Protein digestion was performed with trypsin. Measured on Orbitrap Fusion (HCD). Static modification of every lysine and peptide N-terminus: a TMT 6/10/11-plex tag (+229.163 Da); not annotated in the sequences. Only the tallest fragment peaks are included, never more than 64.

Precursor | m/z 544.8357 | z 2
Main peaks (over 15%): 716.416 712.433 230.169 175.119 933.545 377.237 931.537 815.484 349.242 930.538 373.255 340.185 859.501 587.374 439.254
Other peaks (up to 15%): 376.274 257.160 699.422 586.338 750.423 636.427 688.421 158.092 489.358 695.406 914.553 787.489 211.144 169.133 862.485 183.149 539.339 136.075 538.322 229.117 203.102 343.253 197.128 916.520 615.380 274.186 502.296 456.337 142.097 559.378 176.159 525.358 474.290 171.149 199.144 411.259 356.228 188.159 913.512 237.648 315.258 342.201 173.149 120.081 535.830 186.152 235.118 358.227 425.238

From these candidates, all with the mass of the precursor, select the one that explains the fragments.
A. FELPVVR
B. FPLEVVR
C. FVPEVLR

It's B: FPLEVVR.

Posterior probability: 0.99
What each peak is: 120.081 is imm F | 158.092 is y1-NH3 | 171.149 is internal VV-CO | 175.119 is y1 | 183.149 is internal PL-CO | 199.144 is internal VV | 211.144 is internal PL | 229.117 is internal EV | 230.169 is tag ion | 257.160 is y2-NH3 | 274.186 is y2 | 340.185 is internal PLE | 342.201 is internal LEV | 349.242 is a1 | 356.228 is y3-NH3 | 373.255 is y3 | 377.237 is b1 | 439.254 is internal PLEV | 474.290 is b2 | 502.296 is y4 | 535.830 is prec-H2O²⁺ | 538.322 is internal PLEVV | 559.378 is a3 | 587.374 is b3 | 615.380 is y5 | 688.421 is a4 | 695.406 is y6-NH3 | 712.433 is y6 | 716.416 is b4 | 787.489 is a5 | 815.484 is b5 | 914.553 is b6